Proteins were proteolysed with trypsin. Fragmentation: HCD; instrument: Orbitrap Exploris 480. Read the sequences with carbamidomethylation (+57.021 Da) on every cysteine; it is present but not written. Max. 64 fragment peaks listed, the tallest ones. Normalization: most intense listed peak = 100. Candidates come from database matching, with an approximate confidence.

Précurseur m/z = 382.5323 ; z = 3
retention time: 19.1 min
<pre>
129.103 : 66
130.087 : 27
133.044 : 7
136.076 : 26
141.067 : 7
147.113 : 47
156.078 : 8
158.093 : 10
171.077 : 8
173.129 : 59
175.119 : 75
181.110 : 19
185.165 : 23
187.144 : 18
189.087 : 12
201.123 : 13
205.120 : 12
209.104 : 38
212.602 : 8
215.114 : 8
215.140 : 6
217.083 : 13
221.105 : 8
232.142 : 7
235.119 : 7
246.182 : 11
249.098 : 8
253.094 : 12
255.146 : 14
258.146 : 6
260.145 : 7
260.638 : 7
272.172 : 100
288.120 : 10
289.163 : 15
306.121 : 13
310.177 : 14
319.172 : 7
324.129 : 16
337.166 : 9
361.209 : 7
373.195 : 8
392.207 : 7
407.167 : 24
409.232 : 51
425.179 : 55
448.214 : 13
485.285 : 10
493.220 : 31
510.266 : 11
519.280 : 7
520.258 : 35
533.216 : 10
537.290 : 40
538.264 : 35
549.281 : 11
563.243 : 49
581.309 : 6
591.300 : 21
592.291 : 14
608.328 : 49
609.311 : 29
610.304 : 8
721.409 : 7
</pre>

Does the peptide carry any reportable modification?
None to report.

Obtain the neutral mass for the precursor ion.
1144.575 Da, where the mass equals 3 times (m/z − 1.00728).

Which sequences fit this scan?
1. HADTLAQHPR: confident

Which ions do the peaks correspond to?
y(2) = 272.172; y(1) = 175.119; b(4) = 425.179; y(3) = 409.232; y(5) = 608.328; y(4) = 537.290; b(2) = 209.104; b(5)-H2O = 520.258; b(5) = 538.264; b(4)-H2O = 407.167; a(2) = 181.110; internal TL-CO = 187.144; b(3) = 324.129; y(2)-NH3 = 255.146; b(3)-H2O = 306.121; internal DT = 217.083; y(3)²⁺ = 205.120; internal DT-CO = 189.087; a(5) = 510.266; internal ADT = 288.120; y(1)-NH3 = 158.093; y(6) = 721.409; y(4)-H2O = 519.280; y(6)²⁺ = 361.209; y(3)-NH3 = 392.207; y(4)-NH3²⁺ = 260.638; internal HP = 235.119; internal TL = 215.140

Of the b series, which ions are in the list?
b2, b3, b4 and b5.